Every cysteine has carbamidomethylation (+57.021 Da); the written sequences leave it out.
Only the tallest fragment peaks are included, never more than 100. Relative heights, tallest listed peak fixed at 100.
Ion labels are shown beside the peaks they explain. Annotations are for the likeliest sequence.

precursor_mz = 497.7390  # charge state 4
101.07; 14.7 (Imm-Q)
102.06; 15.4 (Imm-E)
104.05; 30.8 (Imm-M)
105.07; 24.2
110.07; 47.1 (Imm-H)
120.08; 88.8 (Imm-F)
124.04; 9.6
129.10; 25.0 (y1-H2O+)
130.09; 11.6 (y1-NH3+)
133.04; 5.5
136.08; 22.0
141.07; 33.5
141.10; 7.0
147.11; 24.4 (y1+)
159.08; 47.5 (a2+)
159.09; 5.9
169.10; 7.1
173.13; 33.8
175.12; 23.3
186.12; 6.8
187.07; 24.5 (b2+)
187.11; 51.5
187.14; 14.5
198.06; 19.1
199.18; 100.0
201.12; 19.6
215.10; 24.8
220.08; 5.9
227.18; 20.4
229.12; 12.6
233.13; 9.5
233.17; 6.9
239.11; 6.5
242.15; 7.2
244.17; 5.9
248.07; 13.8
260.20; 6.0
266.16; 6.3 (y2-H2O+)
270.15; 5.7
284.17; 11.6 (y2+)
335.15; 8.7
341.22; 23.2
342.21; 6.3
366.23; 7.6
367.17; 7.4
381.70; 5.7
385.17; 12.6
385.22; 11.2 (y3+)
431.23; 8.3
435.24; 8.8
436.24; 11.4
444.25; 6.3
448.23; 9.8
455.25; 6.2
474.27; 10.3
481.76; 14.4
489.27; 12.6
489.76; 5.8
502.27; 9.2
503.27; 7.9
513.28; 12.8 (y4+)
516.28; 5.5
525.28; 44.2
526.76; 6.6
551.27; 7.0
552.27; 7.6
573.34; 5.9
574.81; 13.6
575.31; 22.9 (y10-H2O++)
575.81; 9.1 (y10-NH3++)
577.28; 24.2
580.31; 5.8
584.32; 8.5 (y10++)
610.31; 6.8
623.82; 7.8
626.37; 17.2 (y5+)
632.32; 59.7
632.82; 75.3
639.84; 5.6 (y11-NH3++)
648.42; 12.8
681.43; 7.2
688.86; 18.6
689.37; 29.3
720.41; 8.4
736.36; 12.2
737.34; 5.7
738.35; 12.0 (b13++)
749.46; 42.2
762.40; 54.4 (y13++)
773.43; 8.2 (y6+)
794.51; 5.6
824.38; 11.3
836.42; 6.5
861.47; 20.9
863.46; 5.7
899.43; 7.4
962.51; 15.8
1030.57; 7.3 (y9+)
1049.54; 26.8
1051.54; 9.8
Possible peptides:
1. GEMM(ox)DLQHGSLFLQTHK [0.60]
2. GEM(ox)MDLQHGSLFLQTHK [0.40]
Too few site-determining ions to place the modification firmly.
Protein match: L-lactate dehydrogenase B chain (LDHB, P00337)
Organism: Gallus gallus
Precursor neutral mass: 1986.927 Da

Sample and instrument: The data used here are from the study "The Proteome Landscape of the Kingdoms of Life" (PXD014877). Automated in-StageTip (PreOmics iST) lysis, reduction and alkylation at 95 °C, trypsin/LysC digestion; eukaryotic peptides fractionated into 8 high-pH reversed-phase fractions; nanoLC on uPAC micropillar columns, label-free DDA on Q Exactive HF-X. Sample conditions: organism: Gallus gallus; fraction: high-pH fraction 7. Peptides were produced with trypsin as the protease. MS2 fragmentation method: HCD.